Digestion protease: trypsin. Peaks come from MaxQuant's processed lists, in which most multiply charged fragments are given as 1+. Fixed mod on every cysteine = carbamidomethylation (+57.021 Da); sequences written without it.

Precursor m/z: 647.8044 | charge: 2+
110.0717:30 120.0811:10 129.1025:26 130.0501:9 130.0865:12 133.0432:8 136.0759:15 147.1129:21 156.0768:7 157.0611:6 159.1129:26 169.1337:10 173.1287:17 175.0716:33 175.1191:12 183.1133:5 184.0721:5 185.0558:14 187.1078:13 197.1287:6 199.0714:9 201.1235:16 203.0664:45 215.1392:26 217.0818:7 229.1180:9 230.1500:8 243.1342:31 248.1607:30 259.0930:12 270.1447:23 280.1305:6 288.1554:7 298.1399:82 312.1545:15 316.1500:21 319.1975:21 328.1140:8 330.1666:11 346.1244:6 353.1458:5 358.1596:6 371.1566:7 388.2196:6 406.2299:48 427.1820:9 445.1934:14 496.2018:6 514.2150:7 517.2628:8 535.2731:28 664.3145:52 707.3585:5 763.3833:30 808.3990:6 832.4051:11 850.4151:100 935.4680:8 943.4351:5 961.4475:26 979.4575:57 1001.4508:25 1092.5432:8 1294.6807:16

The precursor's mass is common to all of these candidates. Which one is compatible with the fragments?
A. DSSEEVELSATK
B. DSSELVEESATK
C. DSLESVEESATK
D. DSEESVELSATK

DSLESVEESATK, candidate C. b and y ion matches: 6 for A, 9 for B, 13 for C and 6 for D.

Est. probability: 99%
Fragment annotation:
129.1025  y1-H2O
130.0865  y1-NH3
147.1129  y1
159.1129  int SV-CO
173.1287  int SL-CO
175.0716  a2
183.1133  int SL-H2O
185.0558  b2-H2O
187.1078  int SV
199.0714  int ES-H2O
201.1235  int SL
203.0664  b2
215.1392  int LE-CO
217.0818  int ES
229.1180  int VE
230.1500  y2-H2O
243.1342  int LE
248.1607  y2
259.0930  int EE
288.1554  a3
298.1399  b3-H2O
312.1545  int SLE-H2O
316.1500  b3
319.1975  y3
328.1140  int EES-H2O
330.1666  int SLE
346.1244  int EES
358.1596  int VEE
388.2196  y4-H2O
406.2299  y4
427.1820  b4-H2O
445.1934  b4
514.2150  b5-H2O
517.2628  y5-H2O
535.2731  y5
664.3145  y6
763.3833  y7
832.4051  y8-H2O
850.4151  y8
961.4475  y9-H2O
979.4575  y9
1092.5432  y10